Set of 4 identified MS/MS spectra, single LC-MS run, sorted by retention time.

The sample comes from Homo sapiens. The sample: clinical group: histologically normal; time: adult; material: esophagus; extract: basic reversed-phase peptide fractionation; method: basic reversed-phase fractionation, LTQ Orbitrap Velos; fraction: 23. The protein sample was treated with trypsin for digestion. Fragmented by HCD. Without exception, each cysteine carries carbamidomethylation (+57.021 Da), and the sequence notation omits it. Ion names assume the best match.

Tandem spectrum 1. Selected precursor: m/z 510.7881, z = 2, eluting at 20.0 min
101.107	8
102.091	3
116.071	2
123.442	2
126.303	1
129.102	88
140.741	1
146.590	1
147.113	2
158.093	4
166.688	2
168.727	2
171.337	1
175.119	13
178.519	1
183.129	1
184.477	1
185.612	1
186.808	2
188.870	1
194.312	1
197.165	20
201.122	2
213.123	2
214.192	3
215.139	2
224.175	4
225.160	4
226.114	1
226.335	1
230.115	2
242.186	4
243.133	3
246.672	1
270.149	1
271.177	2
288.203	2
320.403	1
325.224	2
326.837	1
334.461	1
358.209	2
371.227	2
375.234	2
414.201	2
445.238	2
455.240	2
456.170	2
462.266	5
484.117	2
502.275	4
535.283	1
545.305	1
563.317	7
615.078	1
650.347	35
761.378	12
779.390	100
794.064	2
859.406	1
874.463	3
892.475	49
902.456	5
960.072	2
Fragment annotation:
175.119	y1 +R
288.203	y2 +L
375.234	y3 +S
462.266	y4 +S
563.317	y5 +T
650.347	y6 +S
779.390	y7 +E
892.475	y8 +I
242.186	b2 +KI
371.227	b3 +E
158.093	y1-NH3
271.177	y2-NH3
358.209	y3-NH3
445.238	y4-NH3
545.305	y5-H2O
761.378	y7-H2O
874.463	y8-H2O
224.175	b2-H2O
225.160	b2-NH3
101.107	a1
214.192	a2
502.275	p-NH3^2
201.122	internal-SL
215.139	internal-IE-CO
243.133	internal-IE
Likeliest peptide: KIESTSSLR
P(correct): 0.99
Other candidates: none close
Mass error: +0.5 ppm
Organism: Homo sapiens
Neutral mass: 1019.562 Da

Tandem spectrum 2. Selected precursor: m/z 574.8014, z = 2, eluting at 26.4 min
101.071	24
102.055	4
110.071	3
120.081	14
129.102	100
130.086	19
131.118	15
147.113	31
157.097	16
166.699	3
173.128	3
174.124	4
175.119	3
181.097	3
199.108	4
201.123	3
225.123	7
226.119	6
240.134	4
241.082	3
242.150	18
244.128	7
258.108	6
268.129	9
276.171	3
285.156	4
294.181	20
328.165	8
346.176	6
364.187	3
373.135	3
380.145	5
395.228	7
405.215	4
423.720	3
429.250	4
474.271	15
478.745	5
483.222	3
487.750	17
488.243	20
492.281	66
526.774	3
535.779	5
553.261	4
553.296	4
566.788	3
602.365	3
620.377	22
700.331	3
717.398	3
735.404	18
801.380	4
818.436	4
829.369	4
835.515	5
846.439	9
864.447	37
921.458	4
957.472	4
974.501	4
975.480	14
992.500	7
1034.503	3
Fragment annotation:
147.113	y1 +K
294.181	y2 +F
395.228	y3 +T
492.281	y4 +P
620.377	y5 +K
735.404	y6 +D
864.447	y7 +E
992.500	y8 +Q
157.097	b1 +[Carbamyl]-L
285.156	b2 +Q
130.086	y1-NH3
276.171	y2-H2O
474.271	y4-H2O
602.365	y5-H2O
717.398	y6-H2O
846.439	y7-H2O
423.720	y7-H2O^2
974.501	y8-H2O
975.480	y8-NH3
487.750	y8-H2O^2
488.243	y8-NH3^2
268.129	b2-NH3
129.102	a1
181.097	internal-PT-H2O
199.108	internal-PT
244.128	internal-DK
258.108	internal-QE
328.165	internal-PTF-H2O
346.176	internal-PTF
373.135	internal-QED
101.071	Imm-Q
102.055	Imm-E
120.081	Imm-F
Likeliest peptide: [Carbamyl]-LQEDKPTFK
P(correct): 0.99
Other candidates: none close
Mass error: +0.8 ppm
Organism: Homo sapiens
Neutral mass: 1147.588 Da

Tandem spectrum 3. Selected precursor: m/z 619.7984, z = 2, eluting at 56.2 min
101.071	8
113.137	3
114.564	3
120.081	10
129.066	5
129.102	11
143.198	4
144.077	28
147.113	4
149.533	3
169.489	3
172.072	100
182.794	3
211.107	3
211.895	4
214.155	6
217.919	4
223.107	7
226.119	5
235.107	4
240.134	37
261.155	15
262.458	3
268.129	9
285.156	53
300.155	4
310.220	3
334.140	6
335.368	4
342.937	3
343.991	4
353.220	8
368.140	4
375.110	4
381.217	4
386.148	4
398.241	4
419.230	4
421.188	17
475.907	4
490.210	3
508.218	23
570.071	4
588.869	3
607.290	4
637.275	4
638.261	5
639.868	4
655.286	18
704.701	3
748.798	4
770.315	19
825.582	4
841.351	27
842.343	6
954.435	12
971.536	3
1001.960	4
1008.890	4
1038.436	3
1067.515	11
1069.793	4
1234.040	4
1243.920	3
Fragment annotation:
147.113	y1 +K
261.155	y2 +N
421.188	y3 +C
508.218	y4 +S
655.286	y5 +F
770.315	y6 +D
841.351	y7 +A
954.435	y8 +L
1067.515	y9 +L
172.072	b1 +[Carbamyl]-Q
285.156	b2 +L
398.241	b3 +L
129.102	y1-H2O
490.210	y4-H2O
637.275	y5-H2O
638.261	y5-NH3
268.129	b2-NH3
381.217	b3-NH3
144.077	a1
235.107	internal-FS
300.155	internal-LAD
334.140	internal-ADF
101.071	Imm-Q
120.081	Imm-F
Likeliest peptide: [Carbamyl]-QLLADFSCNK
P(correct): 0.99
Other candidates: none close
Mass error: +4.9 ppm
Organism: Homo sapiens
Neutral mass: 1237.582 Da

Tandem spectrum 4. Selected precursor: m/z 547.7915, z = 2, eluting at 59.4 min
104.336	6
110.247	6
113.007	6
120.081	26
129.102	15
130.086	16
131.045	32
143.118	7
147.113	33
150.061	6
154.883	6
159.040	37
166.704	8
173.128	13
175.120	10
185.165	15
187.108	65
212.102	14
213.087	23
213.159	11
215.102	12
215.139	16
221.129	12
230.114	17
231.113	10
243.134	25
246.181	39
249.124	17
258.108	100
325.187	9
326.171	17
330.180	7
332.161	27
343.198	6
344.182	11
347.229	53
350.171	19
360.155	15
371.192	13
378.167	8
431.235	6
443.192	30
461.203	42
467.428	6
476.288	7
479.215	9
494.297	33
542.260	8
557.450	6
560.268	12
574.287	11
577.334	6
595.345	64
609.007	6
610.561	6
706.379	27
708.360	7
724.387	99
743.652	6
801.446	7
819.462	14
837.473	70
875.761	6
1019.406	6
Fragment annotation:
147.113	y1 +K
246.181	y2 +V
347.229	y3 +T
494.297	y4 +F
595.345	y5 +T
724.387	y6 +E
837.473	y7 +L
159.040	b1 +[Carbamyl]-D
258.108	b2 +V
371.192	b3 +L
129.102	y1-H2O
130.086	y1-NH3
476.288	y4-H2O
577.334	y5-H2O
706.379	y6-H2O
819.462	y7-H2O
131.045	a1
230.114	a2
343.198	a3
185.165	internal-VL-CO
213.159	internal-VL
215.139	internal-LE-CO
221.129	internal-TF-CO
231.113	internal-TF-H2O
243.134	internal-LE
249.124	internal-TF
326.171	internal-LET-H2O
332.161	internal-TFT-H2O
344.182	internal-LET
350.171	internal-TFT
360.155	internal-ETF-H2O
378.167	internal-ETF
479.215	internal-ETFT
120.081	Imm-F
Likeliest peptide: [Carbamyl]-DVLETFTVK
P(correct): 0.99
Other candidates: none close
Mass error: +2.7 ppm
Organism: Homo sapiens
Neutral mass: 1093.568 Da